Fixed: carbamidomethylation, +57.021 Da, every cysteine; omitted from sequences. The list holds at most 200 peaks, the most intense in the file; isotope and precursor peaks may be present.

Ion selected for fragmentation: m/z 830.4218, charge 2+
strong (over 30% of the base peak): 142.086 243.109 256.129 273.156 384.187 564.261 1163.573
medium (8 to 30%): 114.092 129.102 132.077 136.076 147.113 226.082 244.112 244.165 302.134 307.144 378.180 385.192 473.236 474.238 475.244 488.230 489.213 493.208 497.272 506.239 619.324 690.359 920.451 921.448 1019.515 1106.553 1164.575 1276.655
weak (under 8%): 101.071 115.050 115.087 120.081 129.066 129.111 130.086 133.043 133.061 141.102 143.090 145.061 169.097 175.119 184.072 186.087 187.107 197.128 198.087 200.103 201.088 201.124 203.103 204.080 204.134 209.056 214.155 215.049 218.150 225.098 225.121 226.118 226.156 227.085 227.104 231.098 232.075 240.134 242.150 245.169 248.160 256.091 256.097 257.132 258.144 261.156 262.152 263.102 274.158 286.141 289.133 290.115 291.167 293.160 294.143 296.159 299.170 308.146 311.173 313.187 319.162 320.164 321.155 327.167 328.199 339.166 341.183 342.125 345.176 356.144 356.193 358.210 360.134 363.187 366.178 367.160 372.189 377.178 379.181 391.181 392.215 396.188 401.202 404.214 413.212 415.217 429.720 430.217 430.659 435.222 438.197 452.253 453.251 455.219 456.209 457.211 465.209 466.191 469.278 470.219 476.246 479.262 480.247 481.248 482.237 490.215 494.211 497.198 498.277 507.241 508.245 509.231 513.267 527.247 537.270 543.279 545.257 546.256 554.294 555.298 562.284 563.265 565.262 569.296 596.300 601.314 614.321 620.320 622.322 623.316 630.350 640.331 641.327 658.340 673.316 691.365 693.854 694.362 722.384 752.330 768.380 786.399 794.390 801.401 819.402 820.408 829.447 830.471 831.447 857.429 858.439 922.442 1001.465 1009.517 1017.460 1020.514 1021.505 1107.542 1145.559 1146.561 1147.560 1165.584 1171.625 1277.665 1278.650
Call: [Acetyl]-VNQIGSVTEAIQACK, 0.99
Modified residues: acetylation on the N-terminus; Formula: C69H118N20O25S; Mass error: -0.4 ppm; Source protein: Gamma-enolase (ENO2, P09104); Protein positions: 344-358; Protein's organism: Homo sapiens; Order taken from the database: none
Labelled peaks: internal NQ at 243.109 | b3 at 384.187 | y11 at 1163.573 | b1 at 142.086 | b2 at 256.129 | b4 at 497.272 | y8 at 920.451 | y3 at 378.180 | y4 at 506.239 | y11 13C at 1164.575 | a1 at 114.092 | y2 at 307.144 | y6 at 690.359 | y4-NH3 at 489.213 | y5 at 619.324 | y9 at 1019.515 | y1 at 147.113 | y1-H2O at 129.102 | y8 13C at 921.448 | y12 at 1276.655 | y4-H2O at 488.230 | y10 at 1106.553 | b3 13C at 385.192 | internal TEA at 302.134 | internal NQ 13C at 244.112 | y7 at 819.402 | b5 at 554.294 | b3-NH3 at 367.160 | b4 13C at 498.277 | y9 13C at 1020.514 | y12 13C at 1277.665 | y1-NH3 at 130.086 | a4 at 469.278 | b3-H2O at 366.178 | y11 13C2 at 1165.584 | a3 at 356.193 | y4 13C at 507.241 | y6 13C at 691.365 | immonium Q at 101.071 | y11-H2O at 1145.559 | internal QI at 242.150 | immonium C(cam) at 133.043 | b6-H2O at 623.316 | internal QI-CO at 214.155 | b7-H2O at 722.384 | y2-H2O at 289.133 | internal AIQ at 313.187 | y11-H2O 13C at 1146.561 | internal SV at 187.107 | b4-NH3 at 480.247 | y7 13C at 820.408 | internal AC at 232.075 | internal TE at 231.098 | y3 13C at 379.181 | b2 13C at 257.132 | y4-NH3 13C at 490.215 | internal QAC at 360.134 | internal TEAI at 415.217 | y2 13C at 308.146 | internal IGS-H2O at 240.134 | internal SV-H2O at 169.097 | y13-H2O++ at 693.854 | internal QA at 200.103 | internal GSVT at 345.176 | y11-H2O 13C2 at 1147.560 | b4-H2O at 479.262 | internal NQIG at 413.212 | internal AC-CO at 204.080 | internal VT at 201.124 | b5-NH3 at 537.270 | internal EA at 201.088 | internal GS at 145.061 | internal TE-CO at 203.103 | internal QIG at 299.170 | b4-NH3 13C at 481.248 | y7-H2O++ at 401.202 | b1 13C at 143.090 | internal IGS at 258.144 | y4 13C2 at 508.245 | y2-NH3 at 290.115 | b5 13C at 555.298

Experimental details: The sample is from Homo sapiens. Sample details: run type: fraction series; material: post-mortem brain tissue; clinical group: dementia; fraction: ERLIC fraction 09. The protease here was trypsin. The technique used to fragment the peptides was HCD.